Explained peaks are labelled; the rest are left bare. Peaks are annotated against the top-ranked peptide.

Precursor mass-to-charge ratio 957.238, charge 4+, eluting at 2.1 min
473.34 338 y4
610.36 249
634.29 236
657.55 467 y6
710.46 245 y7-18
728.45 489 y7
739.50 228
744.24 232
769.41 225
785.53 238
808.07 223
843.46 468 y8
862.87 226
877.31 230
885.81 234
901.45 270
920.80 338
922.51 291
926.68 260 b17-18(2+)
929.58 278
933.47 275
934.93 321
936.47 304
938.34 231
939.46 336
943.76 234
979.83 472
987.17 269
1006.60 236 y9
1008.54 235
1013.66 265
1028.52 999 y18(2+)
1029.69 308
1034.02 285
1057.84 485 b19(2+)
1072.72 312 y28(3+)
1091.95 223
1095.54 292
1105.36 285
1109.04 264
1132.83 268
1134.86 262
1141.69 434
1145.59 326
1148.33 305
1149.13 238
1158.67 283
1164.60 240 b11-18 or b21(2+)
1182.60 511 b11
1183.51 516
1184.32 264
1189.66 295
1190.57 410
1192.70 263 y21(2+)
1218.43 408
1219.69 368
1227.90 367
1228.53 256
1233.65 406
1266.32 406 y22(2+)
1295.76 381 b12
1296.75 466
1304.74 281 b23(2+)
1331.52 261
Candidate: AVIVLDENDNVIFSQLVDEITHE(me)PDYDAALNVLK
Estimated probability: 20%
Runners-up: AVIVLDENDNVIFSQLVDE(me)ITHEPDYDAALNVLK (confidence 15%); none of these (confidence 65%)
Observed mass: 3824.923 Da

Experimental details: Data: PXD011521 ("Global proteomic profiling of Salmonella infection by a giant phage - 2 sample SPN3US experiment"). The proteins were cleaved with trypsin. Acquisition instrument: LTQ Orbitrap Velos. The fragment scans are low resolution (about ±0.5 m/z).